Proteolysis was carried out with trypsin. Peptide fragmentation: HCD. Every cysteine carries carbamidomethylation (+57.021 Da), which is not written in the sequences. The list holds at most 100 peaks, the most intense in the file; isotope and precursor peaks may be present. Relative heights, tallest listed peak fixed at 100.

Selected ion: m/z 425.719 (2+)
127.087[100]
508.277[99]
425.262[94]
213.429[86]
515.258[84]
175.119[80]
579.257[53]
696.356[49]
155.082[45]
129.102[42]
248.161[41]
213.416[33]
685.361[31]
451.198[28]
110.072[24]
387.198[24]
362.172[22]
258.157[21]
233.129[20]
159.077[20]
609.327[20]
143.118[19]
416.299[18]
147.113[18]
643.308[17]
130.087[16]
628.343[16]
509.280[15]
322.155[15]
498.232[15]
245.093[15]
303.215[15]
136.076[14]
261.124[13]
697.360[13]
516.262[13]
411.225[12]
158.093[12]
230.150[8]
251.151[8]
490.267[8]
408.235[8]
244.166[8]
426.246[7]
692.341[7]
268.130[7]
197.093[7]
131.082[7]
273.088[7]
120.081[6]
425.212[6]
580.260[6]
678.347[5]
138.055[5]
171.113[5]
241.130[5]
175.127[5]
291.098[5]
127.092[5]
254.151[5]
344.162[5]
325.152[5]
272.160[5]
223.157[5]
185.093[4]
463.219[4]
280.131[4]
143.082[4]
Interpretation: GPSTPYTK (very strong, 99%)
Modifications: none | Matched intensity: 38% | Backbone bonds with an ion: 6 of 7 | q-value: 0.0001 | From protein: SWI/SNF complex subunit SMARCC2 (SMARCC2, Q8TAQ2) | Protein positions: 319-326 | Residues the ladder does not order: G1-P2
Identified fragments: 127.087 = a2; 129.102 = y1-18; 130.087 = y1-17; 136.076 = Imm-Y; 147.113 = y1; 155.082 = b2; 230.150 = y2-18; 248.161 = y2; 325.152 = b4-18; 344.162 = internal-TPY-18; 362.172 = internal-TPY; 411.225 = y3; 463.219 = internal-TPYT; 490.267 = y4-18; 508.277 = y4; 509.280 = y4 isotope; 609.327 = y5; 678.347 = y6-18; 696.356 = y6; 697.360 = y6 isotope
Apparently also in the isolation window: TGIQEM[+15.9949]R, charge 2, m/z 425.71; its peaks: 159.077 = b2; 175.119 = y1; 272.160 = b3; 322.155 = y2; 451.198 = y3; 579.257 = y4; 692.341 = y5